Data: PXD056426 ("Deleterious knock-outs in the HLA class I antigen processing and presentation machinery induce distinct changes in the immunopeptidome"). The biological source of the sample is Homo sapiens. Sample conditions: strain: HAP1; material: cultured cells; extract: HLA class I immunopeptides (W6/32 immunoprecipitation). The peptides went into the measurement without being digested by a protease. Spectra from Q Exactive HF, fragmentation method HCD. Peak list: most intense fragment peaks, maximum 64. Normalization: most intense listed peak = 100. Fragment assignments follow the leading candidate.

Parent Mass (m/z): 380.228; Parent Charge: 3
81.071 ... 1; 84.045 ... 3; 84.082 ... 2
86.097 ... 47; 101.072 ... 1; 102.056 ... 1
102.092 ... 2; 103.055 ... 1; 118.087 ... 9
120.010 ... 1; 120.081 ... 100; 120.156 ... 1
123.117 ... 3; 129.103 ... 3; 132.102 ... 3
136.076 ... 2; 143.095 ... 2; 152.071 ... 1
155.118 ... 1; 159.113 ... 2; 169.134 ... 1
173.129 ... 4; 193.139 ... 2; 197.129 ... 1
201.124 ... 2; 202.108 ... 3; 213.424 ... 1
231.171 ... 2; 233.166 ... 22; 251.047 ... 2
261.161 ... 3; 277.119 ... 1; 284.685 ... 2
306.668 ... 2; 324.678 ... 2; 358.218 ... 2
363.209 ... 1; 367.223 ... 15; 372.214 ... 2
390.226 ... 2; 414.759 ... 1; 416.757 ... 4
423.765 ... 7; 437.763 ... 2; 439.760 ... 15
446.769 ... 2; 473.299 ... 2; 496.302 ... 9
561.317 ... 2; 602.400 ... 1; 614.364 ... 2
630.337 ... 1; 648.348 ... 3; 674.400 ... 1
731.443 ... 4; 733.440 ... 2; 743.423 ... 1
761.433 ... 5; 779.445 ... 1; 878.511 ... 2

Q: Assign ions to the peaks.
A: 118.09 = y1 +V, 231.17 = y2 +I, 602.40 = y5 +RKS, 731.44 = y6 +E, 878.51 = y7 +F, 439.76 = y7²⁺, 496.30 = y8²⁺ +L, 261.16 = b2 +FL, 233.17 = a2, 173.13 = internal SI-CO, 201.12 = internal SI, 277.12 = internal FE, 561.32 = internal FERK, 84.05 = immonium E-H2O, 84.08 = immonium K-NH3, 86.10 = immonium L/I, 102.06 = immonium E, 120.08 = immonium F

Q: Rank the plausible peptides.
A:
* FLFERKSIV [secure]

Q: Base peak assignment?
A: The peak at m/z 120.081 is the ion immonium F, which here means the immonium ion of phenylalanine.